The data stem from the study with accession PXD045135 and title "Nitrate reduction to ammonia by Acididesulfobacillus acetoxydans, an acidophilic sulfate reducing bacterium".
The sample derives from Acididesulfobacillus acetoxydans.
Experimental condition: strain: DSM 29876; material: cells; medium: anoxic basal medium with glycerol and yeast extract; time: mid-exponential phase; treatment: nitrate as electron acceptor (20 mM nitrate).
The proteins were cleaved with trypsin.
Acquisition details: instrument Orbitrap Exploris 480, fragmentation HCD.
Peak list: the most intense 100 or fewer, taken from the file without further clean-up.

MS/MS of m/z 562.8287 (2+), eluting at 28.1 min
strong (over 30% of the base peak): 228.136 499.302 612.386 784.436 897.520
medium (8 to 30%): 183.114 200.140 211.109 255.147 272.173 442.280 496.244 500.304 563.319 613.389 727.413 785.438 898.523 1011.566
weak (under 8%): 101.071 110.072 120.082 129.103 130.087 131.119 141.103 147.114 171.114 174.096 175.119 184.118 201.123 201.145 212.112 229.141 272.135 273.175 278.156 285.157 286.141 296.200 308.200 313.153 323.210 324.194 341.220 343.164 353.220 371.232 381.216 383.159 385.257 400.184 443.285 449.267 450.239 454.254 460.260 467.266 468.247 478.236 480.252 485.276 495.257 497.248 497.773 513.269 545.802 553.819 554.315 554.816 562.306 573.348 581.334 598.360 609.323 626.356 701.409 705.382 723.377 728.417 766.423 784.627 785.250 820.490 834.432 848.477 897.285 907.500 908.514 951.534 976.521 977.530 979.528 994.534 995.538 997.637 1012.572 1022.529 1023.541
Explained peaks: 175.119 y1 +R, 272.173 y2 +P, 385.257 y3 +I, 442.280 y4 +G, 499.302 y5 +G, 612.386 y6 +I, 727.413 y7 +D, 784.436 y8 +G, 897.520 y9 +L, 449.267 y9++, 1011.566 y10 +N, 228.136 b2 +LN, 341.220 b3 +L, 513.269 b5 +GD, 626.356 b6 +I, 255.147 y2-NH3, 766.423 y8-H2O, 994.534 y10-NH3, 497.773 y10-NH3++, 211.109 b2-NH3, 323.210 b3-H2O, 324.194 b3-NH3, 381.216 b4-NH3, 495.257 b5-H2O, 496.244 b5-NH3, 609.323 b6-NH3, 723.377 b8-NH3, 200.140 a2, 485.276 a5, 598.360 a6, 553.819 precursor-H2O++, 554.315 precursor-NH3++, 171.114 internal LG, 285.157 internal NLG, 286.141 internal LGD, 343.164 internal GDIG, 400.184 internal NLGD, 201.145 a2 isotope, 212.112 b2-NH3 isotope, 229.141 b2 isotope, 273.175 y2 isotope, 443.285 y4 isotope, 497.248 b5-NH3 isotope, 500.304 y5 isotope, 554.816 precursor-NH3++ isotope, 613.389 y6 isotope, 728.417 y7 isotope, 785.438 y8 isotope, 898.523 y9 isotope, 995.538 y10-NH3 isotope, 1012.572 y10 isotope
Candidate: LNLGDIGGIPR (99%)
Modifications: none
Bonds covered: 10 of 10
Species: Acididesulfobacillus acetoxydans
Precursor neutral mass: 1123.643 Da
Residues the ladder does not order: none